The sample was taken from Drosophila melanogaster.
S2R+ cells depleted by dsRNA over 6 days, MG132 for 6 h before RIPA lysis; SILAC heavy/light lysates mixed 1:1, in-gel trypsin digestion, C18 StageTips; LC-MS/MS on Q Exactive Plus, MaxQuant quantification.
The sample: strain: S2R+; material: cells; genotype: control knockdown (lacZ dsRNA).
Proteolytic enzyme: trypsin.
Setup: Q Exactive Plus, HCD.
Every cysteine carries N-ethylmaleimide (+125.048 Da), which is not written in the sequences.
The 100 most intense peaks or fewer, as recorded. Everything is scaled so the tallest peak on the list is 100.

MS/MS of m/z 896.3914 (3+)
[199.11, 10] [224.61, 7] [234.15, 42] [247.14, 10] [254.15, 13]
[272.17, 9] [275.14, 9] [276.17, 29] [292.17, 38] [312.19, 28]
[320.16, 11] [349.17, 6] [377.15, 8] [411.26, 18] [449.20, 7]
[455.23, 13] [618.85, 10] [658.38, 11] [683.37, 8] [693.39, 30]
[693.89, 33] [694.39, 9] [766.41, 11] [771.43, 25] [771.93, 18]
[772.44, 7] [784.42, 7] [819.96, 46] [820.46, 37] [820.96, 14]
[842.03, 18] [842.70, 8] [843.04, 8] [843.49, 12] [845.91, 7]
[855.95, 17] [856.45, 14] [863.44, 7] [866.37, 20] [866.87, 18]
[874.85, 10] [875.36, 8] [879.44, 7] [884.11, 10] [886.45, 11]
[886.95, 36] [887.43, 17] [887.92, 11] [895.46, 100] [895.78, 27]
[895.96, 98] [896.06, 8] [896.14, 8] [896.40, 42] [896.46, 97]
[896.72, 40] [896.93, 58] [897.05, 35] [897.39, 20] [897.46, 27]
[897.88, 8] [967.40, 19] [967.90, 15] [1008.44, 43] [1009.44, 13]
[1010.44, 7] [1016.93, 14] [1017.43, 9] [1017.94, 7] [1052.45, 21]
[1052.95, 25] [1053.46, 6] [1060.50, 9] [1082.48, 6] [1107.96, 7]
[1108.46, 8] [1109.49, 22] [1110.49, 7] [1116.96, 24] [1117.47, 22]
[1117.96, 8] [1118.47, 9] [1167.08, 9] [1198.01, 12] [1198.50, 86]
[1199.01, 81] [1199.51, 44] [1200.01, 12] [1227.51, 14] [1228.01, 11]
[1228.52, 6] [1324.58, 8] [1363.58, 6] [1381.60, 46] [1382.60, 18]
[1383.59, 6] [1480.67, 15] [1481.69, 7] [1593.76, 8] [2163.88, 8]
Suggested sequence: YKYEAVSDERDSAYNYGVCN(+0.98)SK
Confidence in the match: good
Other candidates: nothing close
Mods: deamidation on N20; Theoretical neutral mass: 2686.1493 Da; Bond coverage: 9 of 21; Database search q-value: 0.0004; Observed mass: 2686.152 Da; Order taken from the database: S7-D8, E9-C19, S21-K22
Interpreted peaks: 234.15 y2 | 275.14 b2-NH3 | 292.17 b2 | 320.16 internal YGV | 349.17 y3 | 455.23 b3 | 842.03 y21 3+ | 866.37 y14 2+ | 866.87 y14 2+ isotope | 967.40 y16 2+ | 967.90 y16 2+ isotope | 1016.93 y17 2+ | 1017.43 y17 2+ isotope | 1017.94 y17 2+ 2nd isotope | 1052.45 y18 2+ | 1052.95 y18 2+ isotope | 1053.46 y18 2+ 2nd isotope | 1107.96 y19-H2O 2+ | 1108.46 y19-H2O 2+ isotope | 1116.96 y19 2+ | 1117.47 y19 2+ isotope | 1117.96 y19 2+ 2nd isotope | 1198.50 y20 2+ | 1199.01 y20 2+ isotope | 1199.51 y20 2+ 2nd isotope | 1200.01 y20 2+ 3rd isotope | 1227.51 b20 2+ | 1228.01 b20 2+ isotope | 1228.52 b20 2+ 2nd isotope